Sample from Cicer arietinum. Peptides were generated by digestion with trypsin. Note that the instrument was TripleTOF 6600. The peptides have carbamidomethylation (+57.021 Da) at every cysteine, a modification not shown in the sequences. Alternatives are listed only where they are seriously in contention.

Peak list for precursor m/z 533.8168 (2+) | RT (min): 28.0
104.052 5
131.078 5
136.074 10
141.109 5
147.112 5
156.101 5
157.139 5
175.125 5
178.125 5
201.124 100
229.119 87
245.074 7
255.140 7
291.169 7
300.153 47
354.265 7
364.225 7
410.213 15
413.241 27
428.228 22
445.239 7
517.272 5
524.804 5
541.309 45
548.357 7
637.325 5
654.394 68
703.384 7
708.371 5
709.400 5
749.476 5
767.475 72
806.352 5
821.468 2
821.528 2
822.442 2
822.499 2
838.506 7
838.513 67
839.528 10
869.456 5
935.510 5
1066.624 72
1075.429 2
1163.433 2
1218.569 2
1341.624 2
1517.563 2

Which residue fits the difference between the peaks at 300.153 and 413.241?
Observed difference: 113.088. Matching residue: leucine or isoleucine (L/I). Residue mass: 113.084.

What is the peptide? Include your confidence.
1) DLALILHGSK (prob. 0.99)

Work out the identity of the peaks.
147.112 (y1) | 201.124 (a2) | 229.119 (b2) | 291.169 (y3) | 300.153 (b3) | 410.213 (y4-H2O) | 413.241 (b4) | 428.228 (y4) | 524.804 (parent-H2O^2) | 541.309 (y5) | 654.394 (y6) | 749.476 (y7-H2O) | 767.475 (y7) | 838.513 (y8) | 1066.624 (parent)

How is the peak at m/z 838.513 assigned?
Peak at m/z 838.513, assigned y8: the last 8 residues (ALILHGSK), charge 1+.

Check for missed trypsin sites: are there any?
Count: 0.

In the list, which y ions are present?
y1, y3, y4, y5, y6, y7 and y8.

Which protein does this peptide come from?
Isocitrate dehydrogenase [NADP] (LOC101490353, A0A1S2XM64), residues 377 to 386.